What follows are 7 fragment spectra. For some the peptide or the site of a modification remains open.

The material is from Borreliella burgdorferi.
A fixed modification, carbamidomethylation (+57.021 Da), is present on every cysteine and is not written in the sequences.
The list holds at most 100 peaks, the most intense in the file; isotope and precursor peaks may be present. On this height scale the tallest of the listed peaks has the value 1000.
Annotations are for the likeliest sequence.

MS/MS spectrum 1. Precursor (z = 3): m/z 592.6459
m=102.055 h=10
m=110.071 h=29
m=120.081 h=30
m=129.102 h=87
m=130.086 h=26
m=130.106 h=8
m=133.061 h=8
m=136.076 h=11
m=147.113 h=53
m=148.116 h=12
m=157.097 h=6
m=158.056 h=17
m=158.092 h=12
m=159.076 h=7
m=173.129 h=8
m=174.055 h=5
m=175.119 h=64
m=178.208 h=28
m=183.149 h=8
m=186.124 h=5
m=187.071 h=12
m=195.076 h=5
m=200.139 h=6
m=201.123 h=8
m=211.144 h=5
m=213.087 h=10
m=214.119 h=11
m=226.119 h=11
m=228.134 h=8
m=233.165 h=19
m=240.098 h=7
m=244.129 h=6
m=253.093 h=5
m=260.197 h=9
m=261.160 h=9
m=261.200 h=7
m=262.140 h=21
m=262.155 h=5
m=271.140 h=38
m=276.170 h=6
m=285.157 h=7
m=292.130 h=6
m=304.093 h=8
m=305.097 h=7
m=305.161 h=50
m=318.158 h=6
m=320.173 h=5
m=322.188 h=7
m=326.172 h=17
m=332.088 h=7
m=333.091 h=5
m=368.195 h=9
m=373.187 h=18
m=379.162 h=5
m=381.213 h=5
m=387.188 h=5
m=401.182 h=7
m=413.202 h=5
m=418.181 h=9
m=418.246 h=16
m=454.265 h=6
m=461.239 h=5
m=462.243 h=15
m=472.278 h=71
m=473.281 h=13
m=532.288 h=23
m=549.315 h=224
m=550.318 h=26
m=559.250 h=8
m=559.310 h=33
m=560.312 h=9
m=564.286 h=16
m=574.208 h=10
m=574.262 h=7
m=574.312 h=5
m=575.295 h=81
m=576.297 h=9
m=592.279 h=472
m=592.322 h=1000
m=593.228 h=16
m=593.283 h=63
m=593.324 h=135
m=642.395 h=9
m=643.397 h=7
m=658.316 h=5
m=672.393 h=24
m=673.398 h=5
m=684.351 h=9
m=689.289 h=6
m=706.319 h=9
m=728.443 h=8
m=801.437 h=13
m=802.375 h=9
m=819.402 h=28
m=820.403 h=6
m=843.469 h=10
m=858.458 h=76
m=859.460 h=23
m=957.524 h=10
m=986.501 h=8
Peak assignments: y1 +K 147.113; y2 +D 262.140; y4 +PL 472.278; y5 +S 559.310; y6 +L 672.393; y7 +E 801.437; y8 +G 858.458; y9 +V 957.524; b2 +IF 261.160; b7 819.402; y1-H2O 129.102; y1-NH3 130.086; y2-H2O 244.129; y4-H2O 454.265; b3-H2O 2+ 186.124; b7-NH3 802.375; a2 233.165; int(NVG) 271.140; int(PLD) 326.172; int(GELS) 387.188; int(SPLD) 413.202; imm(E) 102.055; imm(F) 120.081; y1-H2O M+1 130.106; y1 M+1 148.116; y4 M+1 473.281; y5 M+1 560.312; y6 M+1 673.398; b7 M+1 820.403; y8 M+1 859.460
Likeliest peptide: IFKSN[Deamidated]NNVGELSPLDK (tentative) or IFKSNNN[Deamidated]VGELSPLDK (speculative) or IFKSNN[Deamidated]NVGELSPLDK (speculative)
Too few site-determining ions to place the modification firmly.

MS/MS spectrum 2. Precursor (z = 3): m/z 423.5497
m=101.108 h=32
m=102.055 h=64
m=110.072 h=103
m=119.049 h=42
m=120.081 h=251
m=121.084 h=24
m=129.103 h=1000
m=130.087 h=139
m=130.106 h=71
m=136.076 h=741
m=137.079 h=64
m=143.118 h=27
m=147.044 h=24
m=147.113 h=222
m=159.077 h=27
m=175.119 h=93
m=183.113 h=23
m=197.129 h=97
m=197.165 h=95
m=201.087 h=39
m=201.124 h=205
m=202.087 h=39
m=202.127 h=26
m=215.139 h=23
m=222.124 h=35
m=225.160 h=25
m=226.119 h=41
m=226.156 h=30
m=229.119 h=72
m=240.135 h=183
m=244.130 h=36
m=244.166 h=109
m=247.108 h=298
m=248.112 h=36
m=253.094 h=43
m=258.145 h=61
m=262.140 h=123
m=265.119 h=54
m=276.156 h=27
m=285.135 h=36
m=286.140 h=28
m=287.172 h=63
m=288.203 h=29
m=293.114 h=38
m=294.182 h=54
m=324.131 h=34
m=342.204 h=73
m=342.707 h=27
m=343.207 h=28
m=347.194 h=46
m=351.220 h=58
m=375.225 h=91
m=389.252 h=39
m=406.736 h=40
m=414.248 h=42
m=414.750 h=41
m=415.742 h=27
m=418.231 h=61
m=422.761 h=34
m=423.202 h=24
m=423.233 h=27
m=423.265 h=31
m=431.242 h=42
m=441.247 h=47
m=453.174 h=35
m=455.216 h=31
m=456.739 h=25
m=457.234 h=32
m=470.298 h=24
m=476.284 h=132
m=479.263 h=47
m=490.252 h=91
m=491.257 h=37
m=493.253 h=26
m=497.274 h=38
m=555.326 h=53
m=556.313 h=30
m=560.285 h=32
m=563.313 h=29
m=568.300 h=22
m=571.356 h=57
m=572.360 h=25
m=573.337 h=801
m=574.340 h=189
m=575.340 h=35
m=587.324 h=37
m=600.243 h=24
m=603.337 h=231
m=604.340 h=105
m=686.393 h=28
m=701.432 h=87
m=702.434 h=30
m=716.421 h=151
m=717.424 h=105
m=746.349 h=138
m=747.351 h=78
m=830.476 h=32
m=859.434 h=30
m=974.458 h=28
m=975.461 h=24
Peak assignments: y1 +R 175.119; y2 +I 288.203; y3 +T 389.252; y4 +S 476.284; y5 +P 573.337; y5 2+ 287.172; y6 +K 701.432; y6 2+ 351.220; y7 +E 830.476; y7 2+ 415.742; y8 2+ +Y 497.274; y5-H2O 555.326; y5-NH3 556.313; y7-H2O 2+ 406.736; a2 247.108; int(PST) 286.140; imm(K) 101.108; imm(E) 102.055; imm(Y) 136.076; imm(Y) M+1 137.079; a2 M+1 248.112; y5 M+1 574.340; y5 M+2 575.340; y6 M+1 702.434
Likeliest peptide: [Glu->pyro-Glu]-EYYEKPSTIR as its M+1 isotope (firm)
Chemical formula: C58H86N14O18
Monoisotopic mass: 1266.6245 Da
Bonds covered: 8 of 9

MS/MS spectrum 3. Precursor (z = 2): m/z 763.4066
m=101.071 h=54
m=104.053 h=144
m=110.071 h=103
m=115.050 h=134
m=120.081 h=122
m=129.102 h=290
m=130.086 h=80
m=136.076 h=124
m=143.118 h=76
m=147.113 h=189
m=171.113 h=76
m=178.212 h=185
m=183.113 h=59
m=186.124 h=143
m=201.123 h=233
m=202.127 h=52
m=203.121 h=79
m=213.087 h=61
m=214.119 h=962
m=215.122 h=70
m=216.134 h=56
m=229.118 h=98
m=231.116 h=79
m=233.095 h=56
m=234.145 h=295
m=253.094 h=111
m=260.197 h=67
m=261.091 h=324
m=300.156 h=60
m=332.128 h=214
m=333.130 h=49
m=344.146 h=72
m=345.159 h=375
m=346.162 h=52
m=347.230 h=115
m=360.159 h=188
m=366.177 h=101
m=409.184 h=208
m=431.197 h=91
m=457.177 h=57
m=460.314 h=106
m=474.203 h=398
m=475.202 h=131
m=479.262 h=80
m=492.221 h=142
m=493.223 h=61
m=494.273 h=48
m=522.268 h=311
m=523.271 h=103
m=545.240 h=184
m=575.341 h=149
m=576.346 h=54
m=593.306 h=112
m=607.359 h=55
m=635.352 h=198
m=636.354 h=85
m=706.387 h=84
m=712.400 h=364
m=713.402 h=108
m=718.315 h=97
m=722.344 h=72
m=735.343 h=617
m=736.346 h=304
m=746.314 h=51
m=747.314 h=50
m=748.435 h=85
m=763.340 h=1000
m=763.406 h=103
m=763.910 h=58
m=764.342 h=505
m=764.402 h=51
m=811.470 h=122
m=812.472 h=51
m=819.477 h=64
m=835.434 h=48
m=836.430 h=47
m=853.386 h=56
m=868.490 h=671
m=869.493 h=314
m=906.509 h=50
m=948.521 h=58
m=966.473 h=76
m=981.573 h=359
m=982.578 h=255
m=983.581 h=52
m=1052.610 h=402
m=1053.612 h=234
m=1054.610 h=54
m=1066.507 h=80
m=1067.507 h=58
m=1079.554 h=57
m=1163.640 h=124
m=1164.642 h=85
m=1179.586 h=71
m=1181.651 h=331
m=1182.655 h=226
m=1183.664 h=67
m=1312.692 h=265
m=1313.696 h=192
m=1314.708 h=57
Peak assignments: y1 +K 147.113; y2 +S 234.145; y3 +L 347.230; y4 +I 460.314; y5 +D 575.341; y6 +H 712.400; y7 +V 811.470; y8 +G 868.490; y9 +L 981.573; y10 +A 1052.610; y11 +E 1181.651; y12 +M 1312.692; y13 2+ +V 706.387; y1-H2O 129.102; y1-NH3 130.086; y2-H2O 216.134; y11-H2O 1163.640; int(MEA) 332.128; int(VME) 360.159; int(HDI) 366.177; int(GVHD) 409.184; int(VMEA) 431.197; int(HDIL) 479.262; imm(M) 104.053; imm(H) 110.071; int(MEA) M+1 333.130; y5 M+1 576.346; y6 M+1 713.402; y7 M+1 812.472; y8 M+1 869.493; y9 M+1 982.578; y9 M+2 983.581; y10 M+1 1053.612; y10 M+2 1054.610; y11-H2O M+1 1164.642; y11 M+1 1182.655; y11 M+2 1183.664; y12 M+1 1313.696; y12 M+2 1314.708
Likeliest peptide: [Acetyl]-AVMEALGVHDILSK as its M+1 isotope (firm)
Chemical formula: C67H113N17O21S
Monoisotopic mass: 1523.8018 Da
Bonds covered: 13 of 13

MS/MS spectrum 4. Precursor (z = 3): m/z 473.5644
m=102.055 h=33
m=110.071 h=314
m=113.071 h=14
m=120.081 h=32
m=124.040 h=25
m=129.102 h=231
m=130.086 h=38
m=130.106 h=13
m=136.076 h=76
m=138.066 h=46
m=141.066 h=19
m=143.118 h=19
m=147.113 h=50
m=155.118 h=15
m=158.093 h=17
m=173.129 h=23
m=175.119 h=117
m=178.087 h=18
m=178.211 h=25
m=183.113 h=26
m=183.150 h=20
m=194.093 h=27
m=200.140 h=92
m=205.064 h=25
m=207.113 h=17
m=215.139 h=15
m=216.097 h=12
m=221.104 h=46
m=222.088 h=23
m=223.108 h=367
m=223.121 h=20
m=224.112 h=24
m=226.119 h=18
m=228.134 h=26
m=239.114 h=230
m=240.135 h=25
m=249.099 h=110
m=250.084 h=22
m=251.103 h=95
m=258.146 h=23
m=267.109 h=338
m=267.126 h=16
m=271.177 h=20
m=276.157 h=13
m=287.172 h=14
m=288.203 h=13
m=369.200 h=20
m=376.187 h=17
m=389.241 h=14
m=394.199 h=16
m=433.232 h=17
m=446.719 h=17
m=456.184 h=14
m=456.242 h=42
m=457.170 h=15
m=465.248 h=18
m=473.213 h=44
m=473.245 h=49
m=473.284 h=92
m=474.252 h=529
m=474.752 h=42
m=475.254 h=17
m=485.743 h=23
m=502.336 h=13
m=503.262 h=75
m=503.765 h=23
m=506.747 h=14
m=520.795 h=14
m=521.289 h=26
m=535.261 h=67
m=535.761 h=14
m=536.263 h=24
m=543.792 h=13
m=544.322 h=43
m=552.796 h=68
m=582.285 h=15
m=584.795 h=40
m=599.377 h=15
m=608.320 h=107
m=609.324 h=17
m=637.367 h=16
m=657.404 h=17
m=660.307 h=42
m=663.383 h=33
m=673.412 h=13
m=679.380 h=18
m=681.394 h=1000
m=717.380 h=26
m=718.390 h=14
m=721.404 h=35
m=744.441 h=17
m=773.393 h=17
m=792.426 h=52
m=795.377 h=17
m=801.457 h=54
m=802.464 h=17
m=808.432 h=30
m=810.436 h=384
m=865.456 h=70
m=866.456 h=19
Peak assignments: y1 +R 175.119; y4 +AM[Oxidation]K 521.289; y5 +S 608.320; y6 +I 721.404; y7 +S 808.432; y8 +G 865.456; y8 2+ 433.232; y9 2+ +M[Oxidation] 506.747; y10 2+ +G 535.261; y11 2+ +V 584.795; b2 +SY 251.103; y1-NH3 158.093; y5-CH4SO 544.322; y6-CH4SO 657.404; y7-CH4SO 744.441; y8-CH4SO 801.457; y9-CH4SO 2+ 474.752; y10-CH4SO 2+ 503.262; y11-CH4SO 2+ 552.796; a2 223.108; int(GSI-H2O) 240.135; int(GSI) 258.146; imm(Y) 136.076; a2 M+1 224.112; y9-CH4SO 2+ M+1 475.254; y10-CH4SO 2+ M+1 503.765; y10 2+ M+1 535.761; y5 M+1 609.324; y8-CH4SO M+1 802.464; y8 M+1 866.456
Likeliest peptide: SYVGM[Oxidation]GSISAM[Oxidation]KR (firm)
Chemical formula: C58H99N17O20S2
Monoisotopic mass: 1417.6694 Da
Bonds covered: 9 of 12

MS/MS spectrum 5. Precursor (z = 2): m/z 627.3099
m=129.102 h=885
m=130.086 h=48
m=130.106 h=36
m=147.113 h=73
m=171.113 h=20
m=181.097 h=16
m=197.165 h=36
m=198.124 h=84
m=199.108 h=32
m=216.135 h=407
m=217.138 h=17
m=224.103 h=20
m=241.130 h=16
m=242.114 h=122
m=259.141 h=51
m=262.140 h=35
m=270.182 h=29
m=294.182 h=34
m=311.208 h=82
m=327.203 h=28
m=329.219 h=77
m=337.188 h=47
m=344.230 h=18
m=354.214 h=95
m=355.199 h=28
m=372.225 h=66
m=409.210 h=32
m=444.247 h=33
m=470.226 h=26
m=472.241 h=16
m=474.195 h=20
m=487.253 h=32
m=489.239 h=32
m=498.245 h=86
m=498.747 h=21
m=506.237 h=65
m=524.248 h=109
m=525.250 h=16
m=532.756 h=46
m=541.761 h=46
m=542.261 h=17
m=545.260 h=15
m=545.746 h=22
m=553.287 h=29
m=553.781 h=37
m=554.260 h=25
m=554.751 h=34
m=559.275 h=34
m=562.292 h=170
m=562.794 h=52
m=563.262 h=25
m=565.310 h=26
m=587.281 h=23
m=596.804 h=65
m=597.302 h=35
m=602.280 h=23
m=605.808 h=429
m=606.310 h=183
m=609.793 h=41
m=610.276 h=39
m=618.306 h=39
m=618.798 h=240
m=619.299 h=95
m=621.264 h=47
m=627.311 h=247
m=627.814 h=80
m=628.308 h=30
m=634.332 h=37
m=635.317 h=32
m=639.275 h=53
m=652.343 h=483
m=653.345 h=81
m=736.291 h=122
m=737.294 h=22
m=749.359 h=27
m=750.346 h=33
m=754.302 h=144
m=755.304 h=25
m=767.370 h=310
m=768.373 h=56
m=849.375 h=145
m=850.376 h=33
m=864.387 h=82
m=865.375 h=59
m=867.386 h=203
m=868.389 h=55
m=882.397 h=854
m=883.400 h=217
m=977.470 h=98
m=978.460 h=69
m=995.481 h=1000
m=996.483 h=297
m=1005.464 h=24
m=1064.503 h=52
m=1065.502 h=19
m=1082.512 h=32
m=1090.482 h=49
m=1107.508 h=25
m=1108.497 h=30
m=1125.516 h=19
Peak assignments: y1 +K 147.113; y2 +D 262.140; y3 +F 409.210; y4 +R 565.310; y5 +S 652.343; y6 +D 767.370; y7 +D 882.397; y8 +L 995.481; y8 2+ 498.245; y9 2+ +K 562.292; y1-H2O 129.102; y1-NH3 130.086; y5-H2O 634.332; y5-NH3 635.317; y6-H2O 749.359; y6-NH3 750.346; y7-H2O 864.387; y7-NH3 865.375; y8-H2O 977.470; y8-NH3 978.460; y8-H2O 2+ 489.239; y9-H2O 2+ 553.287; precursor-NH3 2+ 618.306; int(KLDD) 472.241; int(DDSR) 474.195; int(DSRF) 506.237; y1-H2O M+1 130.106; y8 2+ M+1 498.747; y9-H2O 2+ M+1 553.781; y9 2+ M+1 562.794; precursor-NH3 2+ M+1 618.798; precursor-NH3 2+ M+2 619.299; y5 M+1 653.345; y6 M+1 768.373; y7 M+1 883.400; y8 M+1 996.483
Likeliest peptide: [Acetyl]-SKLDDSRFDK as its M+1 isotope (firm)
Chemical formula: C53H85N15O20
Monoisotopic mass: 1251.6095 Da
Bonds covered: 9 of 9

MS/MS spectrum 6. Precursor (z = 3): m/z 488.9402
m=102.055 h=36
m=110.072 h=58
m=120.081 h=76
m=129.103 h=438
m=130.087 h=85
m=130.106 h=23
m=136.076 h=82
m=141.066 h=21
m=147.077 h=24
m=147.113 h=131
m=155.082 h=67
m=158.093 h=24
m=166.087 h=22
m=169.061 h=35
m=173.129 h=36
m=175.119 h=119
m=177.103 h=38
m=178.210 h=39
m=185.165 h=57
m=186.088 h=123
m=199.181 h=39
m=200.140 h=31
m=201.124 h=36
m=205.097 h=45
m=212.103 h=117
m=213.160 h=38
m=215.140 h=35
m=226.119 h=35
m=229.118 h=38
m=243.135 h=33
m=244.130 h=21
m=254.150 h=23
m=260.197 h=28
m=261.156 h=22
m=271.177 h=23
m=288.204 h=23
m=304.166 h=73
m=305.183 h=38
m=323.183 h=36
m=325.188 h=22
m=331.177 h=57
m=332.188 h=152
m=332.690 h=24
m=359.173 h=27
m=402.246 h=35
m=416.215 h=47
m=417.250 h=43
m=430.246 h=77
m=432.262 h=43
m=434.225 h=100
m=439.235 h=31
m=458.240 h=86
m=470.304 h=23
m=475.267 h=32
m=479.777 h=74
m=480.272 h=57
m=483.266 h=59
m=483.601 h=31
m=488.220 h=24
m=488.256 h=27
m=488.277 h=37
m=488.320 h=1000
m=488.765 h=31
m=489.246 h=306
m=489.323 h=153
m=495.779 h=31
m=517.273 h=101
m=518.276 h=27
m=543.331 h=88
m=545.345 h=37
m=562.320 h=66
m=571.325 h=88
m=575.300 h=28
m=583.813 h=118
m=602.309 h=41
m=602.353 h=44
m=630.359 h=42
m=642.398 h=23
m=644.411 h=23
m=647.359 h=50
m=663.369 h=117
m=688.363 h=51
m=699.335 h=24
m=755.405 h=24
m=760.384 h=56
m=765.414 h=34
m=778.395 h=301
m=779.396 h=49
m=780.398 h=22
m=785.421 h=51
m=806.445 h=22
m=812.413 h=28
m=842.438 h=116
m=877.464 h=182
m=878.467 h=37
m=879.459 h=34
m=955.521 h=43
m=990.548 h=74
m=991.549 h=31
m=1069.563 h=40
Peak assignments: -
Likeliest peptide: no confident match

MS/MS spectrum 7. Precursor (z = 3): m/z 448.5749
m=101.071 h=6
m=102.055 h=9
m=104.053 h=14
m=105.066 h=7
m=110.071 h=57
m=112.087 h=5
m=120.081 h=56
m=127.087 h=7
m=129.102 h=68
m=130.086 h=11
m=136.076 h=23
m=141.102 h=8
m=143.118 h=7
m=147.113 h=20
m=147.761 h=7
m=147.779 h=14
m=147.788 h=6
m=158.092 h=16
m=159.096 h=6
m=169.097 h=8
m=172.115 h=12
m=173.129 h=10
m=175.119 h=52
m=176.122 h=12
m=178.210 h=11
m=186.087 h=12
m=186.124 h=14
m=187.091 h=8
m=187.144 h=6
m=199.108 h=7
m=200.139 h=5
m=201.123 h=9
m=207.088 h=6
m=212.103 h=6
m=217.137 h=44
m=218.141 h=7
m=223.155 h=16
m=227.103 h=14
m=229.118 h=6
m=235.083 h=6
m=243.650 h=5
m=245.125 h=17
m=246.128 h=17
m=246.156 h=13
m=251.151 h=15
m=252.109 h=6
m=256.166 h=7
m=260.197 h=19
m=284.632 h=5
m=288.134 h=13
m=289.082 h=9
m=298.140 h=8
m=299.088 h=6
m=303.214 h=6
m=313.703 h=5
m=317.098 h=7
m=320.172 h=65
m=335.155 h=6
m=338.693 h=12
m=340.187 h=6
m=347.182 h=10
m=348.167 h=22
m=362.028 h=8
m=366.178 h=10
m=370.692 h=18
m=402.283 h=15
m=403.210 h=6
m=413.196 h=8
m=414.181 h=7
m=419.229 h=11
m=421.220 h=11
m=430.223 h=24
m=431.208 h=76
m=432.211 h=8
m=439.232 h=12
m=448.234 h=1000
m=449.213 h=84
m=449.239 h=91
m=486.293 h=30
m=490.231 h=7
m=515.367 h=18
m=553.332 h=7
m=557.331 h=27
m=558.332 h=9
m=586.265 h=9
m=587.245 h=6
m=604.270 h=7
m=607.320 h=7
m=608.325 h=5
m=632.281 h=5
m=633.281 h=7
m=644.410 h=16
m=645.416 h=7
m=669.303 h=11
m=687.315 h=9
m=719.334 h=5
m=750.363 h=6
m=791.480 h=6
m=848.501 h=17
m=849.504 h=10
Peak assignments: y1 +K 147.113; y2 +L 260.197; y4 +PE 486.293; y4 2+ 243.650; y5 +A 557.331; b2 +HI 251.151; b4 +ST 439.232; b5 +M[Oxidation] 586.265; b6 +T 687.315; y1-H2O 129.102; y1-NH3 130.086; b3-H2O 320.172; b4-H2O 421.220; b5-H2O 2+ 284.632; b6-H2O 669.303; b6-H2O 2+ 335.155; a2 223.155; precursor 3+ 448.234; int(APE) 298.140; int(PEL) 340.187; int(ISTM[Oxidation]) 449.213; imm(E) 102.055; imm(M) 104.053; imm(H) 110.071; y5 M+1 558.332
Likeliest peptide: HISTM[Oxidation]TVAPELK as its M+1 isotope (firm)
Chemical formula: C58H99N15O19S
Monoisotopic mass: 1341.6962 Da
Bonds covered: 8 of 11